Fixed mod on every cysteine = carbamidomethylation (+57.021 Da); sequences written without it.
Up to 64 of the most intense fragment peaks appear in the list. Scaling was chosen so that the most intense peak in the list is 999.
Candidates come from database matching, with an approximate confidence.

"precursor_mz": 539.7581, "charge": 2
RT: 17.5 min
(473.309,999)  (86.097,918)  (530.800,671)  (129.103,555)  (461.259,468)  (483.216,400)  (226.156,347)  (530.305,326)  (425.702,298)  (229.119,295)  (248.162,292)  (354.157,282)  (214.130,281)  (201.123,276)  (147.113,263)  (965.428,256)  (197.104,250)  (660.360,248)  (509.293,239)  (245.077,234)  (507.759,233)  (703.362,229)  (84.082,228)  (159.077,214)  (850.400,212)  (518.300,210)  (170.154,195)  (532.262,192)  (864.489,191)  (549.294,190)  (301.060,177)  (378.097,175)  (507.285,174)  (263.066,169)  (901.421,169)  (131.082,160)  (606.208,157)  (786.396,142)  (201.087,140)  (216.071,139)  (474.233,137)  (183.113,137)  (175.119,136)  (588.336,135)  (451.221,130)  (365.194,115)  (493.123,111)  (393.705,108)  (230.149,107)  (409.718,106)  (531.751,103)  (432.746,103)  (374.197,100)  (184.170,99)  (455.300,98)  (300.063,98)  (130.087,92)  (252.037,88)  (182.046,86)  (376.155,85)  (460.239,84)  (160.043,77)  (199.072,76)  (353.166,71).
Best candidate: LDM[Oxidation]DDPKTK, probability 0.99
Molecular formula: C44H75N11O18S
Calculated monoisotopic mass: 1077.5012 Da
Matched intensity: 48%
Bonds covered: 7 of 8
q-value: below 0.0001
Protein: protein disulfide-isomerase (Pdi5, D8LG24)
Location: 227-235
Species: Ectocarpus siliculosus
Order not fixed by the main ion series: P6-K7
Matched peaks:
84.082,imm(K-NH3)
86.097,imm(L/I)
129.103,y1-H2O
130.087,y1-NH3
147.113,y1
201.123,a2
229.119,b2
230.149,y2-H2O
248.162,y2
376.155,b3
378.097,int DM[Oxidation]D
393.705,y7-CH4SO^2+
425.702,y7^2+
451.221,y8-CH4SO^2+
455.300,y4-H2O
473.309,y4
483.216,y8^2+
493.123,int DM[Oxidation]DD
507.759,precursor-CH4SO^2+
588.336,y5
606.208,b5
703.362,y6
786.396,y7-CH4SO
850.400,y7
965.428,y8

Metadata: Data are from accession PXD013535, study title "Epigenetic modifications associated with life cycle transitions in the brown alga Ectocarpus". Origin (species): Ectocarpus siliculosus. The sample: strain: Ec32; material: histones from isolated nuclei; extract: acid-extracted histones, SDS-PAGE gel band, protease digest. The proteins underwent trypsin digestion. Mass spectrometer Q Exactive HF-X, fragmentation HCD.